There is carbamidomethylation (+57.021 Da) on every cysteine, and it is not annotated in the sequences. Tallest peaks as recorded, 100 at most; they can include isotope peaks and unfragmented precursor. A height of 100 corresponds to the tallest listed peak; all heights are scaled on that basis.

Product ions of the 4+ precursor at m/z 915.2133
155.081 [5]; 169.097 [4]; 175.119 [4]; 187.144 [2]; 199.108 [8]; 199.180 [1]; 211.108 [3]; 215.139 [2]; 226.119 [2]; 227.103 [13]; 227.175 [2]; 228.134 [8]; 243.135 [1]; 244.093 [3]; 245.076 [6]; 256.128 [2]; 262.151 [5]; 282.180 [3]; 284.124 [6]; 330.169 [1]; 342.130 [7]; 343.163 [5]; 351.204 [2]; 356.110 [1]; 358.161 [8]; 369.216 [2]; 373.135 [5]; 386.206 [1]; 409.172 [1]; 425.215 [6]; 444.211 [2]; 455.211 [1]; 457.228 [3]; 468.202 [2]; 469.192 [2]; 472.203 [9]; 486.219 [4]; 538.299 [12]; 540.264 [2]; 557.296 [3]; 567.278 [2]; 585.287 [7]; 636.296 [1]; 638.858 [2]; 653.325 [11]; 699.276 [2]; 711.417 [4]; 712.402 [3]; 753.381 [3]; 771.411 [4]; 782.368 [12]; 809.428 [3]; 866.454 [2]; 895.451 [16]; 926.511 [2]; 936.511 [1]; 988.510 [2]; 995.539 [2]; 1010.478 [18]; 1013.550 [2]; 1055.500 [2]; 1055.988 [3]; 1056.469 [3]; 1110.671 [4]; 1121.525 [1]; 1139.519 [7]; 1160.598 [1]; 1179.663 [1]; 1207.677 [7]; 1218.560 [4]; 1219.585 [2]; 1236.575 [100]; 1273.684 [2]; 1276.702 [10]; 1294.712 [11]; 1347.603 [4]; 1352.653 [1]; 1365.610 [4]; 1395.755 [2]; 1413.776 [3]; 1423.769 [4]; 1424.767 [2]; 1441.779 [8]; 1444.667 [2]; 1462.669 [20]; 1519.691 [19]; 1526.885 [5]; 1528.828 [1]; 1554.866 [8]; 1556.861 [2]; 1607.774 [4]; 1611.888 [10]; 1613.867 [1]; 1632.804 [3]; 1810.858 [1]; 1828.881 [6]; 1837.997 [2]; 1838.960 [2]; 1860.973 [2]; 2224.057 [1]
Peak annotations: 175.12 y1 +R | 262.15 y2 +S | 425.22 y3 +Y | 538.30 y4 +L | 653.33 y5 +D | 782.37 y6 +E | 895.45 y7 +L | 1010.48 y8 +D | 1139.52 y9 +E | 1236.58 y10 +P | 1365.61 y11 +E | 1462.67 y12 +P | 1519.69 y13 +G | 228.13 b2 +VQ | 343.16 b3 +D | 472.20 b4 +E | 585.29 b5 +I | 753.38 b7 +PA | 866.45 b8 +L | 636.30 y5-17 | 1218.56 y10-18 | 1347.60 y11-18 | 1444.67 y12-18 | 211.11 b2-17 | 567.28 b5-18 | 1860.97 b18-18 | 444.21 a4 | 557.30 a5 | 155.08 int. GP | 169.10 int. PA | 199.11 int. PE-28 | 215.14 int. EI-28 | 226.12 int. PQ | 227.10 int. PE | 243.14 int. EI | 244.09 int. QD | 245.08 int. DE | 282.18 int. IPA | 284.12 int. GPE | 342.13 int. PED | 358.16 int. DEI | 369.22 int. PALS | 373.14 int. QDE | 455.21 int. DEIP | 486.22 int. QDEI
Likeliest peptide: VQDEIPALSVSRPQTGLSFLGPEPEDLEDLYSR 0.99
Modifications: none | Molecular formula: C161H253N41O56 | Theoretical neutral mass: 3656.8210 Da | Precursor error: +0.8 ppm | Share of listed intensity explained: 69% | Cleavages seen: 19 of 32 | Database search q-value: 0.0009 | Order not shown by the fragments: V1-Q2, P6-A7, S9-L20

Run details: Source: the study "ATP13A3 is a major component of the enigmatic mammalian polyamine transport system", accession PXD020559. Material from Cricetulus griseus was analysed. Recorded for this sample: strain: CHO cells; material: cells; extract: membrane fraction. The protease used was trypsin. Instrument used: Q Exactive HF. Fragment m/z values are singly charged equivalents where a charge could be assigned, and as recorded otherwise.